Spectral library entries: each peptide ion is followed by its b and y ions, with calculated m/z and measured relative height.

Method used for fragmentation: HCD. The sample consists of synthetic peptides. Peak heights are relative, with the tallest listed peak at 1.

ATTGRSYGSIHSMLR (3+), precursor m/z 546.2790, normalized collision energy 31
<pre>
	506.276,1.000 y4
	322.171,0.780 y5^2
	643.334,0.650 y5
	732.872,0.610 y13^2
	994.495,0.400 b10
	881.411,0.340 b9
	783.396,0.230 y14^2
	175.119,0.200 y1
	419.243,0.150 y3
	566.281,0.150 b11^2
	682.349,0.140 y12^2
	173.092,0.120 b2
	609.797,0.080 b12^2
	794.379,0.070 b8
	378.713,0.060 y6^2
	288.203,0.050 y2
	422.229,0.040 y7^2
	450.740,0.040 y8^2
	575.787,0.040 y10^2
	756.419,0.040 y6
	441.209,0.030 b9^2
	574.294,0.030 b6
	675.317,0.030 b13^2
	900.472,0.030 y8
	731.859,0.020 b14^2
	737.358,0.020 b7
</pre>

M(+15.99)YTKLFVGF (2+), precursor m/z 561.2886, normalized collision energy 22
<pre>
	223.108,1.000 y2
	899.470,0.880 b7
	811.471,0.480 y7
	166.086,0.440 y1
	800.401,0.390 b6
	956.491,0.350 b8
	311.106,0.290 b2
	322.176,0.190 y3
	478.749,0.150 b8^2
	450.238,0.140 b7^2
	710.424,0.100 y6
	974.535,0.100 y8
	653.333,0.070 b5
	400.704,0.060 b6^2
	412.154,0.050 b3
	469.245,0.050 y4
	582.329,0.030 y5
	540.249,0.020 b4
</pre>

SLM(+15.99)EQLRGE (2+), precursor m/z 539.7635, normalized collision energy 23
<pre>
	439.705,1.000 y7^2
	878.404,0.670 y7
	731.368,0.520 y6
	201.123,0.260 b2
	361.183,0.220 y3
	474.267,0.200 y4
	602.326,0.170 y5
	437.726,0.140 b7^2
	205.082,0.110 y2
	874.445,0.100 b7
	496.247,0.090 y8^2
	605.260,0.080 b5
	348.159,0.070 b3
	477.201,0.060 b4
	718.344,0.060 b6
	466.237,0.040 b8^2
</pre>

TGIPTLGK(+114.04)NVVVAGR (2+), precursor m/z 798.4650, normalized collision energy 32
<pre>
	662.888,1.000 y12^2
	1013.585,0.480 y9
	1324.770,0.430 y12
	714.426,0.190 y7
	1126.669,0.190 y10
	303.178,0.150 y3
	1227.717,0.150 y11
	402.246,0.140 y4
	501.314,0.130 y5
	956.564,0.100 y8
	563.838,0.090 y10^2
	600.383,0.070 y6
	614.362,0.060 y11^2
	232.140,0.050 y2
	159.076,0.040 b2
	175.119,0.040 y1
	272.160,0.040 b3
	470.261,0.040 b5
	583.345,0.030 b6
	719.430,0.030 y13^2
	996.547,0.030 b9
	478.785,0.020 y8^2
	507.296,0.020 y9^2
</pre>

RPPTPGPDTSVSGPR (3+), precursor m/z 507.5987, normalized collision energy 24
<pre>
	416.225,1.000 y4
	452.262,0.590 b4
	535.267,0.440 y11^2
	606.336,0.430 b6
	515.294,0.390 y5
	458.230,0.350 y9^2
	602.326,0.320 y6
	460.235,0.290 b9^2
	329.193,0.250 y3
	503.751,0.200 b10^2
	818.416,0.190 b8
	703.373,0.160 y7
	596.801,0.120 b12^2
	1006.495,0.110 b10
	553.285,0.100 b11^2
	352.190,0.070 y7^2
	409.704,0.070 y8^2
	258.150,0.060 y5^2
	303.672,0.060 b6^2
	919.463,0.060 b9
	915.453,0.050 y9
	972.474,0.050 y10
	254.161,0.040 b2
	272.172,0.030 y2
	486.741,0.030 y10^2
	301.666,0.020 y6^2
	175.119,0.010 y1
	208.616,0.010 y4^2
</pre>

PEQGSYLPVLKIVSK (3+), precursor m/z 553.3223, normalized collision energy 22
<pre>
	442.302,1.000 y8^2
	716.432,0.641 y13^2
	227.103,0.513 b2
	662.278,0.410 b6
	883.598,0.410 y8
	652.403,0.333 y12^2
	775.362,0.256 b7
	355.161,0.231 b3
	780.953,0.179 y14^2
	687.476,0.154 y6
	574.392,0.103 y5
	147.113,0.051 y1
	234.145,0.051 y2
	344.242,0.051 y6^2
	446.297,0.051 y4
	498.844,0.051 y9^2
	499.215,0.051 b5
	623.892,0.051 y11^2
	580.376,0.026 y10^2
	971.483,0.026 b9
</pre>

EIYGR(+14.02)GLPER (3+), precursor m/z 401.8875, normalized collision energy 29
<pre>
	481.264,1.000 y8^2
	399.733,0.560 y7^2
	401.214,0.520 y3
	175.119,0.220 y1
	402.224,0.080 b7^2
	201.111,0.070 y3^2
	571.320,0.060 y5
	537.806,0.050 y9^2
	304.162,0.040 y2
	243.134,0.010 b2
	371.222,0.010 y6^2
</pre>